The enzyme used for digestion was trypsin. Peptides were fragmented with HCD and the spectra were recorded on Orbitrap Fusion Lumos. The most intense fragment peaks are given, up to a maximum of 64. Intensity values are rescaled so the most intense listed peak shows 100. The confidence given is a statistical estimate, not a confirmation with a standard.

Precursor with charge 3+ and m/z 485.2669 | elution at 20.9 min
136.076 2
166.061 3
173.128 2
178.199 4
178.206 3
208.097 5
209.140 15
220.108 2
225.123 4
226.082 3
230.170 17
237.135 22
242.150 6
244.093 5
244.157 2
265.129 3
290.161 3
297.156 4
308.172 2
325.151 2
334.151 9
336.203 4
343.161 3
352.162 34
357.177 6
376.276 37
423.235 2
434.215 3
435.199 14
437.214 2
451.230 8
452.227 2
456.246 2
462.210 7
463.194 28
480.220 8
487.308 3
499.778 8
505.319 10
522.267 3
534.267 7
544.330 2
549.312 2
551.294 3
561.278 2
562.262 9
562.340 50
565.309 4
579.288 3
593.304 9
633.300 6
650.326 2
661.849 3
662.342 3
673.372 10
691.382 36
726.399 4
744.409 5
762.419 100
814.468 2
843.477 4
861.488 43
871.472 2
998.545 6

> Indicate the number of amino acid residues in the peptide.
Its length is 11 residues.

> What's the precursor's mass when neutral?
1452.779 Da, the result of (m/z minus 1.00728) times 3.

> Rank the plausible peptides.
{"LQDVHVAEGEK(+229.16)": 0.99}

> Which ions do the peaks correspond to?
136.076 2 n/a
166.061 3 n/a
173.128 2 n/a
178.199 4 n/a
178.206 3 n/a
208.097 5 n/a
209.140 15 int VH-28
220.108 2 n/a
225.123 4 b2-17
226.082 3 n/a
230.170 17 cleaved tag
237.135 22 int VH
242.150 6 b2
244.093 5 int QD
244.157 2 y2-18^2
265.129 3 n/a
290.161 3 n/a
297.156 4 b5^2
308.172 2 int HVA
325.151 2 n/a
334.151 9 n/a
336.203 4 int VHV
343.161 3 int QDV
352.162 34 int DVH
357.177 6 b3
376.276 37 y1
423.235 2 n/a
434.215 3 n/a
435.199 14 n/a
437.214 2 int HVAE
451.230 8 int DVHV
452.227 2 n/a
456.246 2 b4
462.210 7 n/a
463.194 28 n/a
480.220 8 int QDVH
487.308 3 y2-18
499.778 8 y7^2
505.319 10 y2
522.267 3 n/a
534.267 7 n/a
544.330 2 y3-18
549.312 2 y8^2
551.294 3 n/a
561.278 2 n/a
562.262 9 n/a
562.340 50 y3
565.309 4 a5
579.288 3 n/a
593.304 9 b5
633.300 6 n/a
650.326 2 n/a
661.849 3 y10-18^2
662.342 3 y10-17^2
673.372 10 y4-18
691.382 36 y4
726.399 4 n/a
744.409 5 y5-18
762.419 100 y5
814.468 2 n/a
843.477 4 y6-18
861.488 43 y6
871.472 2 n/a
998.545 6 y7